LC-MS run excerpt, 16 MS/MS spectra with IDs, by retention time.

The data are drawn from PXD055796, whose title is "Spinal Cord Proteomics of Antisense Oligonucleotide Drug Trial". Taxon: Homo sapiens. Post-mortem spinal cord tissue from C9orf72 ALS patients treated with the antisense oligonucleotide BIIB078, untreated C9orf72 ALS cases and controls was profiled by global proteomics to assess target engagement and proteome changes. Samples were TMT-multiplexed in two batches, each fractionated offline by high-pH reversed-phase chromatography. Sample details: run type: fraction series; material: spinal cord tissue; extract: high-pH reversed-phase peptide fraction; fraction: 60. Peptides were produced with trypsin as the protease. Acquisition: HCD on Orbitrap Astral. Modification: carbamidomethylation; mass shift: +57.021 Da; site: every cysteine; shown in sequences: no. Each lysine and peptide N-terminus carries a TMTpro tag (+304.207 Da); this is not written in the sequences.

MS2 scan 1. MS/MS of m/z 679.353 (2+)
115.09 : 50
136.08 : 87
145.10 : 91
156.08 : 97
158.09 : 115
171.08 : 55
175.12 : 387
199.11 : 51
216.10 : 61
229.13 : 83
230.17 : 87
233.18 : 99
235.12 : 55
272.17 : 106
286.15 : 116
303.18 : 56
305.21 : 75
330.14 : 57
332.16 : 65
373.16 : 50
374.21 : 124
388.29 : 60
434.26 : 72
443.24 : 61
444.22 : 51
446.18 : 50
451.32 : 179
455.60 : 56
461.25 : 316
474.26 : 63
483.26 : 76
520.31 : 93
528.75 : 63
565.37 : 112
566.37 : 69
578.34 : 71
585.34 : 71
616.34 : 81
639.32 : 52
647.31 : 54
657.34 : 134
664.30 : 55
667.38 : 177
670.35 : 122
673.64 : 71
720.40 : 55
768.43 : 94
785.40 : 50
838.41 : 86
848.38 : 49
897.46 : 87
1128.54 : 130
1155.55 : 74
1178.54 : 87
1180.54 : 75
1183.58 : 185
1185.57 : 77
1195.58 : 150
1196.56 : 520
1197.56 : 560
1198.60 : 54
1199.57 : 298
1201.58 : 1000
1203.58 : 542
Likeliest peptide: NTFTESAGAR, 0.99
Calculated mass: 1356.6958 Da | Cleavages seen: 7 of 9 | Residues whose order the peaks leave open: N1-T2, G8-A9
Matched peaks:
175.12	y1
461.25	y5
1183.58	b9
667.38	b3
374.21	y4
670.35	precursor-H2O++
286.15	y3-NH3
158.09	y1-NH3
768.43	b4
520.31	b2
897.46	b5
838.41	y8
229.13	y2-NH3
305.21	whole tag
216.10	int. SAG
443.24	y5-H2O
303.18	y3
444.22	y5-NH3

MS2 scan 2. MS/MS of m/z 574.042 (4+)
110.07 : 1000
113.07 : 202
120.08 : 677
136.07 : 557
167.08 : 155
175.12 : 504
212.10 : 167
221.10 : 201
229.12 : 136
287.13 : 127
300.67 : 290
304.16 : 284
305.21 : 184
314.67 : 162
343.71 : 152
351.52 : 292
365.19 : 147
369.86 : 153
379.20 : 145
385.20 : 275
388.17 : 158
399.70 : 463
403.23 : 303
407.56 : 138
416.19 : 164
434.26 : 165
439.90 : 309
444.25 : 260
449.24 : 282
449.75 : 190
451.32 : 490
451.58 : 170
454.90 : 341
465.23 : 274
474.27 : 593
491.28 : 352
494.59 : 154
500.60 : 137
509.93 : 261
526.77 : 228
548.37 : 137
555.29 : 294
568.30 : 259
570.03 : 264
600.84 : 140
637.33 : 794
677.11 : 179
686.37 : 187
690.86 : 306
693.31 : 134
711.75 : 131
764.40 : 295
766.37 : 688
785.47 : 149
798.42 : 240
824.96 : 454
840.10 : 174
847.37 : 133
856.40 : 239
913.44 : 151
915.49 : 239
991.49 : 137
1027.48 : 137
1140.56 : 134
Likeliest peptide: EGHTSVHTLNFEYAVER, 0.99
Calculated mass: 2292.1459 Da | Cleavages seen: 15 of 16 | Residues whose order the peaks leave open: S5-V6
Matched peaks:
110.07	imm. H
637.33	y5
766.37	y6
120.08	imm. F
474.27	y4
136.07	imm. Y
175.12	y1
399.70	b5-H2O++
491.28	b2
690.86	b10++
403.23	y3
764.40	b11++
351.52	b7+++
304.16	y2
449.24	b6-H2O++
385.20	b8+++
509.93	b11+++
568.30	b8-H2O++
915.49	b6
526.77	b7++
305.21	whole tag
434.26	b1
314.67	b3++
913.44	y7
365.19	b4++
1027.48	y8
229.12	int. VE
1140.56	y9
287.13	y2-NH3

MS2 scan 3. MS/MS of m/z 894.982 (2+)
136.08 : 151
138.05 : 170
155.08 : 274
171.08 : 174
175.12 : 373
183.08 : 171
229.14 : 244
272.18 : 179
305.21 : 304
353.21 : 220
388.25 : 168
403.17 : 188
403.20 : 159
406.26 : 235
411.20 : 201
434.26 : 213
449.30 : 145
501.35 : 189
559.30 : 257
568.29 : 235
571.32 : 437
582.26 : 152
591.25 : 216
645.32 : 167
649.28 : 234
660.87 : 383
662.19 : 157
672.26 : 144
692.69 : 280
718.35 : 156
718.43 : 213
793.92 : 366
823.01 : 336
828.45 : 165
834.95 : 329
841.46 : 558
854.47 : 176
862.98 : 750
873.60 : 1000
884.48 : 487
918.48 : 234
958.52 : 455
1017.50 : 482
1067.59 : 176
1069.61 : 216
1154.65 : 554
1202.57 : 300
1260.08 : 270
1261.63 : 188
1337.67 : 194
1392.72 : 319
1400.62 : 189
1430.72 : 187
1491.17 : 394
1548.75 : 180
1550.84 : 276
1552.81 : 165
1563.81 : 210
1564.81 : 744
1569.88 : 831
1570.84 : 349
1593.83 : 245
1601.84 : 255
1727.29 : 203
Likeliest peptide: EHM[Oxidation]IQNEVSILR, 0.90
Calculated mass: 1787.9525 Da | Cleavages seen: 6 of 11 | Residues whose order the peaks leave open: Q5-E7, V8-L11
Matched peaks:
862.98	precursor-CH4SO++
1154.65	y10-CH4SO
958.52	y8
571.32	b2
175.12	y1
305.21	whole tag
1202.57	b7
1550.84	b11-CH4SO
406.26	a1
434.26	b1
718.35	b3

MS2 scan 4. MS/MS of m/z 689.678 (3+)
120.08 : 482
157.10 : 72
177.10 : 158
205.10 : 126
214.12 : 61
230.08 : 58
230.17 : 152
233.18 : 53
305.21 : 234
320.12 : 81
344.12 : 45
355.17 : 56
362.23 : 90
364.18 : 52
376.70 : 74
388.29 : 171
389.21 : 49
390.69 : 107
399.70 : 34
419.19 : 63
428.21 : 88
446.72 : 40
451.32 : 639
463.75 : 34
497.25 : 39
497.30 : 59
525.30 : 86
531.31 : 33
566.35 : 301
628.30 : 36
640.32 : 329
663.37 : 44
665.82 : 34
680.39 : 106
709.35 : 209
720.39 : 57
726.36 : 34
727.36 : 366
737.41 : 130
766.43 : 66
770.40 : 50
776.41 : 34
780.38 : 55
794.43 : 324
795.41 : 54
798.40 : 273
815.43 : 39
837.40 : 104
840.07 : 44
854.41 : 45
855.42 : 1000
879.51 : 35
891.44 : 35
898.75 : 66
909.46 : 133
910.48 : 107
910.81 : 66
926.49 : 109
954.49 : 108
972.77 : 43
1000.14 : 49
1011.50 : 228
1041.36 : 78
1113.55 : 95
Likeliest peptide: GYDSAGVGFDGGNDK, 0.99
Calculated mass: 2066.0202 Da | Cleavages seen: 14 of 14 | Residues whose order the peaks leave open: none
Matched peaks:
855.42	b6
451.32	y1
120.08	imm. F
727.36	b4
640.32	b3
794.43	y5
566.35	y2
798.40	b5
305.21	whole tag
1011.50	b8
709.35	b4-H2O
177.10	int. GF-CO
909.46	y6
737.41	y4
205.10	int. GF
926.49	a7
954.49	b7
680.39	y3
837.40	b6-H2O
1113.55	y8
362.23	b1
525.30	b2
320.12	int. GFD
157.10	int. GV
419.19	int. VGFD
214.12	int. GVG
497.30	a2
230.08	int. ND
720.39	y4-NH3
780.38	b5-H2O
770.40	a5
389.21	y5-NH3++
344.12	int. DGGN
663.37	y3-NH3
446.72	y6-NH3++
891.44	y6-H2O
776.41	y5-H2O

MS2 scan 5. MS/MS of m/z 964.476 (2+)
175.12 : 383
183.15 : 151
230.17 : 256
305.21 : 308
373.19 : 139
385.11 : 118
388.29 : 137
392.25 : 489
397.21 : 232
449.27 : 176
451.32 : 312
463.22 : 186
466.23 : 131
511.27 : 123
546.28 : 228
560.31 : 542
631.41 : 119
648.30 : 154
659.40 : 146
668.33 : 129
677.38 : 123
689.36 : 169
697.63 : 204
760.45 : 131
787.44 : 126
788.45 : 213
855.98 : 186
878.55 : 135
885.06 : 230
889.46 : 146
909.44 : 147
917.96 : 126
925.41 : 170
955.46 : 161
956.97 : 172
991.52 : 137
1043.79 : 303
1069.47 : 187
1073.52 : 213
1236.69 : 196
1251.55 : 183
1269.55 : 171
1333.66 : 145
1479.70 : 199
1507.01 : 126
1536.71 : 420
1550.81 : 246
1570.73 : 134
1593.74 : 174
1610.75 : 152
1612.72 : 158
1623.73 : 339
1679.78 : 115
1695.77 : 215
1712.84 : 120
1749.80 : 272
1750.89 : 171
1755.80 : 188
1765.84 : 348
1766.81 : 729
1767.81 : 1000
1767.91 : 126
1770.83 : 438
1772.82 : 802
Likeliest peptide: SGPLEACYGELGQSR, 0.99
Calculated mass: 1926.9430 Da | Cleavages seen: 9 of 14 | Residues whose order the peaks leave open: P3-L4, Y8-G9, L11-S14
Matched peaks:
560.31	y5
392.25	b1
1536.71	y14
175.12	y1
305.21	whole tag
397.21	int. GPLE
788.45	b5
1479.70	y13
1069.47	y9
463.22	int. YGEL
1251.55	y11-H2O
449.27	b2
1269.55	y11
689.36	y6
955.46	precursor-H2O++
909.44	y8
659.40	b4
760.45	a5
631.41	a4

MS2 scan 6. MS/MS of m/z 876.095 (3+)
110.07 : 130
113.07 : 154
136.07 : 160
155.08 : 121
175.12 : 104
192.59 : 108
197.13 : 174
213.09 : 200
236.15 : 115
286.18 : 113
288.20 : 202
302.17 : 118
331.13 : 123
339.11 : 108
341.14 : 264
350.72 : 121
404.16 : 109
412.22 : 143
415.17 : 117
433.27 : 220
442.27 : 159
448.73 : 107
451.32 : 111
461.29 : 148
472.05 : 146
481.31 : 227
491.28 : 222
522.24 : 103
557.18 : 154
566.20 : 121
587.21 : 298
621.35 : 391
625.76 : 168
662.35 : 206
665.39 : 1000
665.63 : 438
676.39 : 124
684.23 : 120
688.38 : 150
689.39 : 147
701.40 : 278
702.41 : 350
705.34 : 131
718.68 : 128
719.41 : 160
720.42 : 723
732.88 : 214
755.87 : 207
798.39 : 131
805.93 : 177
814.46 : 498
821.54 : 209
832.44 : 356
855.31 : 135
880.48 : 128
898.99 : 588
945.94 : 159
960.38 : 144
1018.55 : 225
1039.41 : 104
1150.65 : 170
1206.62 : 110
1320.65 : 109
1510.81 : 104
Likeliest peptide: QTSVPDQMDNTSSVCSSPLIR, 0.90
Calculated mass: 2625.2699 Da | Cleavages seen: 9 of 20 | Residues whose order the peaks leave open: T2-S3, P5-D9, T11-S12, S13-V14, C15-L19
Matched peaks:
720.42	b4
621.35	b3
832.44	y7
702.41	b4-H2O
587.21	int. PDQMD
341.14	int. PDQ
481.31	y4-NH3
1018.55	y9
433.27	b1
288.20	y2
1206.62	y11
1320.65	y12
175.12	y1

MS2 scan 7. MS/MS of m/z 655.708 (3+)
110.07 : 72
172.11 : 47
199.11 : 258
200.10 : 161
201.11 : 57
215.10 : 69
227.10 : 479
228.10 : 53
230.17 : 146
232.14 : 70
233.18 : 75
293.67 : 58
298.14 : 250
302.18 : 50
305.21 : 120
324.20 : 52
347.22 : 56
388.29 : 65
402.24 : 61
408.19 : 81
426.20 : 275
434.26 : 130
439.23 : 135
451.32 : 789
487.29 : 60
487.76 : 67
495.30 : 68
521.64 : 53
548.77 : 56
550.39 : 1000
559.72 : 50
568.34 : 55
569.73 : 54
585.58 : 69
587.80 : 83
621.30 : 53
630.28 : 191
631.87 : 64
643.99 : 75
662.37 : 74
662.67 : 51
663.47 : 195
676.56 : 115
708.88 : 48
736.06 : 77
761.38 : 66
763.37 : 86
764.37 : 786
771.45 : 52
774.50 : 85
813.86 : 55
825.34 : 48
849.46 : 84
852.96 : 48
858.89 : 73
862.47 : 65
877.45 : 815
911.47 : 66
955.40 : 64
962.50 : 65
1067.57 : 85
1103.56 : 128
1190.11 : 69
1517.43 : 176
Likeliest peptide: EASGDLPEAQIVK, 0.99
Calculated mass: 1964.1076 Da | Cleavages seen: 7 of 12 | Residues whose order the peaks leave open: A2-D5, P7-E8, A9-Q10
Matched peaks:
550.39	y2
877.45	b6
451.32	y1
764.37	b5
227.10	int. PE
426.20	int. PEAQ
199.11	int. PE-CO
298.14	int. PEA
663.47	y3
200.10	int. AQ
434.26	b1
1103.56	b8
305.21	whole tag
774.50	y4-NH3
849.46	a6
487.29	b2-H2O
172.11	int. AQ-CO

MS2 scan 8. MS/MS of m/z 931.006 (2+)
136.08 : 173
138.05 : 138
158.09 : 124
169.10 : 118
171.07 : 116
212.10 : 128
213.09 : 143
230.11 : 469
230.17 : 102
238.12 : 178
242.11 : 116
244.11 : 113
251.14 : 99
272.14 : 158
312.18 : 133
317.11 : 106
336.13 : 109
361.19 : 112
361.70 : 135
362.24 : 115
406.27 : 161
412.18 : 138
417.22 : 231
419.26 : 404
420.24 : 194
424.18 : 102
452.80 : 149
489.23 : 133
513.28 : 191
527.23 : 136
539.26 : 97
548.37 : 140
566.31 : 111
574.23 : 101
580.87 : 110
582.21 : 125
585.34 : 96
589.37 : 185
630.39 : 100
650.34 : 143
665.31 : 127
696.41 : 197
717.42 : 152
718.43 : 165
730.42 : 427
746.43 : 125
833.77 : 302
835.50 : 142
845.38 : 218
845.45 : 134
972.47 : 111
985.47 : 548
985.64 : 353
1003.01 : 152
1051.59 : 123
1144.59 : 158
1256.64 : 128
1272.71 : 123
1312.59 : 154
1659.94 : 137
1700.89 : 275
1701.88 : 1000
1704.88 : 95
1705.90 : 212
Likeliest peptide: NVAQVAEDTVLQNR, 0.90
Calculated mass: 1860.0026 Da | Cleavages seen: 6 of 13 | Residues whose order the peaks leave open: V2-A3, V5-E7, T9-L11, Q12-R14
Matched peaks:
730.42	y6
419.26	b1
417.22	y3
513.28	y4-NH3
589.37	b3
272.14	y2-NH3
1144.59	y10
717.42	b4
845.45	y7
158.09	y1-NH3

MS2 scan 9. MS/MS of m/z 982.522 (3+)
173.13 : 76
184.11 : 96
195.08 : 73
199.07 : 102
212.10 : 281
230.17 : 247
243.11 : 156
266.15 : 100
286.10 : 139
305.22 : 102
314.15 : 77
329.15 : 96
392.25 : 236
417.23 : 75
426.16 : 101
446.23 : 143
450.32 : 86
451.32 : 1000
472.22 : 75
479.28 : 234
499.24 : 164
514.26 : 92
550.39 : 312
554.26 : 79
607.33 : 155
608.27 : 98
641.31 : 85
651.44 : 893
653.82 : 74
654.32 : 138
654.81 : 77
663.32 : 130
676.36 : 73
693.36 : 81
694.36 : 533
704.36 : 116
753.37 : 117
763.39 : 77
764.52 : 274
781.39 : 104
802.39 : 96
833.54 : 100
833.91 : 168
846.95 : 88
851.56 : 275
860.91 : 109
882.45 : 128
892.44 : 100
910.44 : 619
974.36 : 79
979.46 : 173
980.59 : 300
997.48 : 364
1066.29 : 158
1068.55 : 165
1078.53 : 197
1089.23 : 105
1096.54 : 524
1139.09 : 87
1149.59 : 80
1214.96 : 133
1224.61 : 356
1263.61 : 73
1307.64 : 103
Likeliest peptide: SSGASSESVQTVNQAEVESLTVK, 0.99
Calculated mass: 2944.5486 Da | Cleavages seen: 15 of 22 | Residues whose order the peaks leave open: G3-A4, T11-V17
Matched peaks:
451.32	y1
651.44	y3
910.44	b7
694.36	b5
1096.54	b9
997.48	b8
1224.61	b10
550.39	y2
980.59	y6
851.56	y5
764.52	y4
392.25	b1
479.28	b2
1078.53	b9-H2O
979.46	b8-H2O
1068.55	a9
243.11	int. NQ
607.33	b4
882.45	a7
781.39	b6
1307.64	b11-H2O
305.22	whole tag
892.44	b7-H2O
833.54	y5-H2O
329.15	int. QAE
314.15	int. NQA
763.39	b6-H2O
676.36	b5-H2O

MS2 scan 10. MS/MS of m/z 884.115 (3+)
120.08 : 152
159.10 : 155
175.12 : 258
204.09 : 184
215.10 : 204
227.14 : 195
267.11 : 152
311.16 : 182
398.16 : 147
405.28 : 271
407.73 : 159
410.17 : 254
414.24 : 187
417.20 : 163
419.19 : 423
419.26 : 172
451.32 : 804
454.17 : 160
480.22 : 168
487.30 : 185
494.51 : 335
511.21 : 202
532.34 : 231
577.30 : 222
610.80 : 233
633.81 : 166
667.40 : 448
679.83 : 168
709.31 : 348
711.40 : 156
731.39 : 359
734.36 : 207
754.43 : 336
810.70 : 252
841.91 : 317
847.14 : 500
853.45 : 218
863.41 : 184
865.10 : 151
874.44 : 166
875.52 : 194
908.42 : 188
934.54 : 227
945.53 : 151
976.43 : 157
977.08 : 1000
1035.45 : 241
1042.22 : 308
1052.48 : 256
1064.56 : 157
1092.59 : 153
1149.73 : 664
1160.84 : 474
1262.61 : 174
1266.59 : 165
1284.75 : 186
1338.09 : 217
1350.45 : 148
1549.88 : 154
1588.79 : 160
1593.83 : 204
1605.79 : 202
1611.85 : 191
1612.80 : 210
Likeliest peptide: CDEQASGLTSLDLTTSSEK, 0.90
Calculated mass: 2649.3300 Da | Cleavages seen: 7 of 18 | Residues whose order the peaks leave open: C1-E3, Q4-A5, S6-G7, L8-T9, S10-T15, S17-E18
Matched peaks:
451.32	y1
667.40	y3
709.31	b3
754.43	y4
1052.48	b7
1035.45	b7-NH3
908.42	b5
1266.59	b9

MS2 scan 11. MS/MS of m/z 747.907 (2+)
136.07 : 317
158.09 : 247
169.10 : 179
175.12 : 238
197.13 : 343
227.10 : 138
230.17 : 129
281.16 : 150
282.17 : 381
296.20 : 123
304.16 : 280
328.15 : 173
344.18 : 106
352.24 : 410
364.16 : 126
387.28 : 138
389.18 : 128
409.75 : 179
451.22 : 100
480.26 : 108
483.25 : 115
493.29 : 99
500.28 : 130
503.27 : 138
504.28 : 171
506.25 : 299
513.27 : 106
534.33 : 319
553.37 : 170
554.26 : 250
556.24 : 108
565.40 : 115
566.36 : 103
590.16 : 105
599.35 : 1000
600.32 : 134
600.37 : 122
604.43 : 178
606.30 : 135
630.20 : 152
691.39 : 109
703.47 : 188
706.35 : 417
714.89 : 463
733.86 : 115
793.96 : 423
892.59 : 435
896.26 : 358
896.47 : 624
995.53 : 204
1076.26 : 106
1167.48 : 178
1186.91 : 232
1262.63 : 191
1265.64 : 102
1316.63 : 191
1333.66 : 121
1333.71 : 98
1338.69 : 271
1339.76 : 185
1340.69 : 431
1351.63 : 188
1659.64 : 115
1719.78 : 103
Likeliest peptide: DTIFDVPVER, 0.90
Calculated mass: 1493.8050 Da | Cleavages seen: 4 of 9 | Residues whose order the peaks leave open: D1-D5, P7-V8
Matched peaks:
599.35	y5
896.47	b5
304.16	y2
158.09	y1-NH3
175.12	y1
995.53	b6
503.27	b2-H2O
500.28	y4
296.20	int. VPV
483.25	y4-NH3
493.29	a2

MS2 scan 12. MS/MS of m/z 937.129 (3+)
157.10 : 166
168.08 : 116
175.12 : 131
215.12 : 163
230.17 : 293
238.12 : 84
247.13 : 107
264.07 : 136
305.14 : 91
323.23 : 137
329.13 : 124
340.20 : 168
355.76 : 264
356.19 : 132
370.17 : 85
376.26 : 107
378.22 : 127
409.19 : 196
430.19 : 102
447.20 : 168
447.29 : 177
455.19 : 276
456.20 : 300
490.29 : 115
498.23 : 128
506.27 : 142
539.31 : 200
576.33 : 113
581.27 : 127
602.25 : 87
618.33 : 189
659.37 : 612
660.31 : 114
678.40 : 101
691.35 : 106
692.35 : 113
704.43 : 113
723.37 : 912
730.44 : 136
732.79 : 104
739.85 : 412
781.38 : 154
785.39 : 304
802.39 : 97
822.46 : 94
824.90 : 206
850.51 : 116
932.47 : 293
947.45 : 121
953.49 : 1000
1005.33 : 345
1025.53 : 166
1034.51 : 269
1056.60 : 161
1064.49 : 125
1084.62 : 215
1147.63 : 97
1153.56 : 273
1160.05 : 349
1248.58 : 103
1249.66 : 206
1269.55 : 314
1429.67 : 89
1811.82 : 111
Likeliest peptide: AAEM[Oxidation]VPDLPSPPMEAPAPASNPSGR, 0.90
Calculated mass: 2808.3747 Da | Cleavages seen: 10 of 24 | Residues whose order the peaks leave open: V5-D7, L8-S10, P11-M13, E14-A15, P16-A17, P18-G24
Matched peaks:
953.49	y10
723.37	b4
659.37	b4-CH4SO
739.85	y15++
785.39	y8
455.19	int. PPME
1153.56	y12
1034.51	b7
447.29	b2
215.12	y2-NH3
175.12	y1
576.33	b3
376.26	b1
370.17	int. PASN

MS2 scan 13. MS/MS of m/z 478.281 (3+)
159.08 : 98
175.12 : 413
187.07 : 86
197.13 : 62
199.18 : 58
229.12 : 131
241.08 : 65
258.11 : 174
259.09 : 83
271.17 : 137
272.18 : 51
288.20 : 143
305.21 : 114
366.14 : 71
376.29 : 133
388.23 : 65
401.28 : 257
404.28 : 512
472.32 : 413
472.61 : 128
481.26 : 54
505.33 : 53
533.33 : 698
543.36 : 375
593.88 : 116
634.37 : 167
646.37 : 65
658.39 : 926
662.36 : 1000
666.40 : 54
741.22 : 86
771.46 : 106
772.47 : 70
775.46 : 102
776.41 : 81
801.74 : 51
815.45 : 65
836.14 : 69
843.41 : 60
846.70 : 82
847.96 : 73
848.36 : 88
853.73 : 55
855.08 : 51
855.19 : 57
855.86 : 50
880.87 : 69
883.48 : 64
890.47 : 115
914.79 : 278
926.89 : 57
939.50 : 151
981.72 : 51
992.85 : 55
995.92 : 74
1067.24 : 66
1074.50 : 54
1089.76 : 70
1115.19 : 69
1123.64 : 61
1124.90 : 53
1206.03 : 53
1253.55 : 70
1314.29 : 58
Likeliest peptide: VEEIDAAILR, 0.99
Calculated mass: 1431.8258 Da | Cleavages seen: 9 of 9 | Residues whose order the peaks leave open: none
Matched peaks:
662.36	b3
658.39	y6
533.33	b2
404.28	b1
472.32	y4
175.12	y1
543.36	y5
401.28	y3
258.11	int. DAA
634.37	a3
288.20	y2
271.17	y2-NH3
376.29	a1
229.12	int. ID
890.47	b5
305.21	whole tag
159.08	int. DA-CO
187.07	int. DA
883.48	y8-NH3
505.33	a2
272.18	y5++

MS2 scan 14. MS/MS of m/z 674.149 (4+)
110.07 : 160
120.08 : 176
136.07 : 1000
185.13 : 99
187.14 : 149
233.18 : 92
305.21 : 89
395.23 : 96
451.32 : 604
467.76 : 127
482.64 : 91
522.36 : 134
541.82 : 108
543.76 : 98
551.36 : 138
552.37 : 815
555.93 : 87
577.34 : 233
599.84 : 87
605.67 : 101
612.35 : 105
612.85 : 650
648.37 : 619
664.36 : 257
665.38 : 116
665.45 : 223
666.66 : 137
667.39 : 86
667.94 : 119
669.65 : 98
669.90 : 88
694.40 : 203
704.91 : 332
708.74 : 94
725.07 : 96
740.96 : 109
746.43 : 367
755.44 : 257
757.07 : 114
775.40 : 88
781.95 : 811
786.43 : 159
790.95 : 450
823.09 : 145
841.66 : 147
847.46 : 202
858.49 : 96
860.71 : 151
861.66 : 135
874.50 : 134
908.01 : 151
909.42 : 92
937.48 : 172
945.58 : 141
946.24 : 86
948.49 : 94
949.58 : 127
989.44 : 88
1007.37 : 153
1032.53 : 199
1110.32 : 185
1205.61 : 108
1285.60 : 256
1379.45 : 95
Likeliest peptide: ASAGLLGAHAAAITAYALTLTK, 0.99
Calculated mass: 2692.5773 Da | Cleavages seen: 11 of 21 | Residues whose order the peaks leave open: A1-H9, Y16-A17, L18-T19
Matched peaks:
136.07	imm. Y
552.37	y2
781.95	b15-H2O++
612.85	b11++
648.37	b12++
451.32	y1
790.95	b15++
746.43	b14-H2O++
704.91	b13++
755.44	b14++
577.34	b10++
665.45	y3
110.07	imm. H
908.01	b17++
541.82	b9++
185.13	int. AI
669.65	precursor-H2O++++
305.21	whole tag
669.90	precursor-NH3++++

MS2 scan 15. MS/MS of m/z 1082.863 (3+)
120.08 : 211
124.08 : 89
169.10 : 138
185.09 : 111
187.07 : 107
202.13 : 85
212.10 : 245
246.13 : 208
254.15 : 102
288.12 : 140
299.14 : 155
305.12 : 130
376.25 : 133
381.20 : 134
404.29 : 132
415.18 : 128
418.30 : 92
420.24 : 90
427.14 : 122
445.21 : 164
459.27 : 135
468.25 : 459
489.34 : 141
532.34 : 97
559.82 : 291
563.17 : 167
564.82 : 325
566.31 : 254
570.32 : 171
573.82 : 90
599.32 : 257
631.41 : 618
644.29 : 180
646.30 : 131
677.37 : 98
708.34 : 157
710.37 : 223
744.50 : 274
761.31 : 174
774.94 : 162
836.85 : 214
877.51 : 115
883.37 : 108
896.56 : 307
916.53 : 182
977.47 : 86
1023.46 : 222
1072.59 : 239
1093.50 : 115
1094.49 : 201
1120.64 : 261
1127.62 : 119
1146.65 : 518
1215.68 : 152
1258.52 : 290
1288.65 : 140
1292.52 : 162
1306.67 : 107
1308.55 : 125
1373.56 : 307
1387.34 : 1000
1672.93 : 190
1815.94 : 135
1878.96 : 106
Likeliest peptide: QVVIDGETCLLDILDTAGQEEYSAM[Oxidation]R, 0.90
Calculated mass: 3245.5757 Da | Cleavages seen: 8 of 25 | Residues whose order the peaks leave open: Q1-V2, D5-G6, E7-T8, L10-L14, T16-R26
Matched peaks:
631.41	b3
1146.65	b8
1373.56	y12
1258.52	y11
744.50	b4
916.53	b6
708.34	y6-CH4SO
1288.65	b9-H2O
305.12	y2-NH3
415.18	int. IDGE
1093.50	y10-CH4SO
883.37	y7-H2O
1306.67	b9
532.34	b2

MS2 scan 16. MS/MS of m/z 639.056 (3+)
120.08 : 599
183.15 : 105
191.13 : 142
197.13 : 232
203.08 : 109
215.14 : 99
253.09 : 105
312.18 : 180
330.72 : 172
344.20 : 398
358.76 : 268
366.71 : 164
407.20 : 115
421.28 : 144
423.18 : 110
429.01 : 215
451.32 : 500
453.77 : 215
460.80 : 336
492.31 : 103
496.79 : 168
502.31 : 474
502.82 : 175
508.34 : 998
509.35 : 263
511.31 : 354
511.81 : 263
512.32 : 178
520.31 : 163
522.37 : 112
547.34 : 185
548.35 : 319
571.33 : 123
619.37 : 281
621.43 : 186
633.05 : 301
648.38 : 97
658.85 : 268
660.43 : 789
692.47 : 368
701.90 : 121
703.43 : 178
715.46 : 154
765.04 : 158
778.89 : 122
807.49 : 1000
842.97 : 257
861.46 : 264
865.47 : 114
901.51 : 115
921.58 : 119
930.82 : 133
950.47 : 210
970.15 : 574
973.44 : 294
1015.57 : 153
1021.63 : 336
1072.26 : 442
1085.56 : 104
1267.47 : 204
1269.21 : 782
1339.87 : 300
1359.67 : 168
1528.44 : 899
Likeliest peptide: EILFLTMAALGK, 0.99
Calculated mass: 1914.1509 Da | Cleavages seen: 8 of 11 | Residues whose order the peaks leave open: E1-I2, L5-T6, M7-A8
Matched peaks:
807.49	b4
508.34	y2
660.43	b3
120.08	imm. F
451.32	y1
692.47	y4
1021.63	b6
633.05	precursor-H2O+++
619.37	y9-H2O++
621.43	y3
547.34	b2